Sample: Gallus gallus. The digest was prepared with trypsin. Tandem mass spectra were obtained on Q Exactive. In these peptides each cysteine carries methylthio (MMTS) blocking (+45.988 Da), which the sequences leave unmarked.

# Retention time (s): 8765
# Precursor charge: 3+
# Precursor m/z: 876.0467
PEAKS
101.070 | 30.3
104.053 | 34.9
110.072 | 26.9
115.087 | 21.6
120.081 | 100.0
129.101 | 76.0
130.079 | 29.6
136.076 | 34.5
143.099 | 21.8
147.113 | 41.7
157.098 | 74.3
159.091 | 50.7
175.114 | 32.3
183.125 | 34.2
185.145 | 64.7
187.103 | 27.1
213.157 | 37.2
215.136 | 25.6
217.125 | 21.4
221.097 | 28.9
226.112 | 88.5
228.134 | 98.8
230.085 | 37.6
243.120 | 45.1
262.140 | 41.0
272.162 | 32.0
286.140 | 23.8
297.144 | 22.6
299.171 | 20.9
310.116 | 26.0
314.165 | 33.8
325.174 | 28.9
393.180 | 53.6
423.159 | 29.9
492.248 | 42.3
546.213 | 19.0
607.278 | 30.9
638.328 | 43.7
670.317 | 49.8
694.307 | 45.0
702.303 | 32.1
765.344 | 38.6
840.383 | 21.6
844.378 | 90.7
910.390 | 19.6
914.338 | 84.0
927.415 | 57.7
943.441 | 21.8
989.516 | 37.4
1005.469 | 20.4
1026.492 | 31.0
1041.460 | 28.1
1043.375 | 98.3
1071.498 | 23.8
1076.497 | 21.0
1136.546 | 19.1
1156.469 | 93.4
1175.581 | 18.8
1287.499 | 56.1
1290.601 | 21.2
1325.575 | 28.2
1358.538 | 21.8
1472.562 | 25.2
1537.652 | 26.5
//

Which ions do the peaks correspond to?
147.113 [y1], 262.140 [y2], 393.180 [y3], 492.248 [y4], 607.278 [y5], 694.307 [y6], 765.344 [y7], 914.338 [y8], 1043.375 [y9], 1156.469 [y10], 1287.499 [y11], 1358.538 [y12], 157.098 [b2], 228.134 [b3], 299.171 [b4], 702.303 [b8], 927.415 [b10], 1026.492 [b11], 910.390 [b10-NH3], 1136.546 [b12-H2O], 129.101 [a2], 638.328 [internal PQVQNA], 101.070 [immonium Q], 104.053 [immonium M]

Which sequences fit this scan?
GVAANSSDPQVQNAMLECASDVMDK (99%)